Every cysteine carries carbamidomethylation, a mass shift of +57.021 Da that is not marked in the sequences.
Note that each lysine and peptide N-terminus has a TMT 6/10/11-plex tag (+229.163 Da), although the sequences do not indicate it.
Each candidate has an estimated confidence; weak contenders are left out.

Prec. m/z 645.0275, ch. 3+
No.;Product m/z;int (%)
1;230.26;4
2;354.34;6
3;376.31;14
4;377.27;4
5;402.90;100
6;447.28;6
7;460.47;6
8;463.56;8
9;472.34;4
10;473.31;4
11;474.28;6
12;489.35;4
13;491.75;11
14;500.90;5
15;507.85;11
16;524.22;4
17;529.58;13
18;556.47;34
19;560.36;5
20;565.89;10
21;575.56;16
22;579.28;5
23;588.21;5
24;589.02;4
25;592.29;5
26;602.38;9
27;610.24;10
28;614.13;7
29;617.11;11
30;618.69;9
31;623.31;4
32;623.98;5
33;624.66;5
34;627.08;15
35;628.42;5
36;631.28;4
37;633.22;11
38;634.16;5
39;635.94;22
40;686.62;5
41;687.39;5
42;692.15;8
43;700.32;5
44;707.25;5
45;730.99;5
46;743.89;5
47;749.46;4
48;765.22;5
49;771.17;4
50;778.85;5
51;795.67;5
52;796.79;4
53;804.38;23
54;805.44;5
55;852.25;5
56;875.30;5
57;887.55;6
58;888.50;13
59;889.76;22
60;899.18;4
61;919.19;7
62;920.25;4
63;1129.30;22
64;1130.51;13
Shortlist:
1. AELDLQTEPPFSK	very strong, 99%
Error: -0.2 ppm; Share of listed intensity explained: 38%; Bond coverage: 4 of 12; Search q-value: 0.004; Precursor neutral mass: 1932.061 Da
Peak annotations:
376.31	y1
377.27	y1 isotope
402.90	y5^2+
491.75	b7-H2O^2+
556.47	b8-H2O^2+
592.29	y3-H2O
610.24	y3
707.25	y4
804.38	y5
805.44	y5 isotope
1129.30	b8

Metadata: Derived from Homo sapiens. Recorded for this sample: run type: fraction series; material: hiPSC-derived pancreatic endocrine cells and adult pancreatic islets (mixed in TMT pool); extract: basic pH reversed-phase peptide fraction. Protease for the digest: trypsin. How were the spectra acquired? On Orbitrap Fusion, using CID. The fragment scans are low resolution (about ±0.5 m/z).